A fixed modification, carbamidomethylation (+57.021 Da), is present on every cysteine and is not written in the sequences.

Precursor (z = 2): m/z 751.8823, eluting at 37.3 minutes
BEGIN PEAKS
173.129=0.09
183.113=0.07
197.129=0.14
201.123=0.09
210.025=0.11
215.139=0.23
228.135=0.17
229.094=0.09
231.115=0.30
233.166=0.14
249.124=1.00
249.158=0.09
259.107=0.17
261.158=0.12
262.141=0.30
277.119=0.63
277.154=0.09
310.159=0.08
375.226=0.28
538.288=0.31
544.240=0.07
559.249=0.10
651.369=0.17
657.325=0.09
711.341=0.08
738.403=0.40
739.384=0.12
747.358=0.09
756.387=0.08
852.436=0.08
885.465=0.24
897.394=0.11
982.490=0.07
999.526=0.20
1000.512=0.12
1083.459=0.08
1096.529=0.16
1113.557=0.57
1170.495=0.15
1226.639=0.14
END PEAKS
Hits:
1) EFINNFSLYLDK (firm)
Mods: none
Chemical formula: C71H103N15O21
Calculated mass: 1501.7453 Da
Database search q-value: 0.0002
Residues the ladder does not order: E1-F2, D11-K12
Peak assignments:
262.141: y_2
375.226: y_3
538.288: y_4
651.369: y_5
738.403: y_6
885.465: y_7
999.526: y_8
1113.557: y_9
1226.639: y_10
277.119: b_2
982.490: y_8-NH3
1096.529: y_9-NH3
259.107: b_2-H2O
747.358: b_6-H2O
249.124: a_2
173.129: int. SL-CO
183.113: int. SL-H2O
201.123: int. SL
228.135: int. IN
229.094: int. NN
233.166: int. FI-CO
249.158: int. LY-CO
261.158: int. FI
277.154: int. LY

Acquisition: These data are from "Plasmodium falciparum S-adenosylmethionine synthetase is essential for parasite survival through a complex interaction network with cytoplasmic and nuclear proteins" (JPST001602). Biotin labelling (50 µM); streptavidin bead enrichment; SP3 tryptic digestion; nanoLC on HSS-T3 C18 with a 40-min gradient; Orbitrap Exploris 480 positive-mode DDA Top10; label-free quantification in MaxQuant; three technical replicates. Experimental condition: organism: Plasmodium falciparum; strain: NF54; extract: streptavidin pull-down of biotinylated proteins; method: nanoLC-MS/MS Orbitrap Exploris 480 DDA positive mode. Protein digestion was performed with trypsin. Fragmentation was carried out by HCD.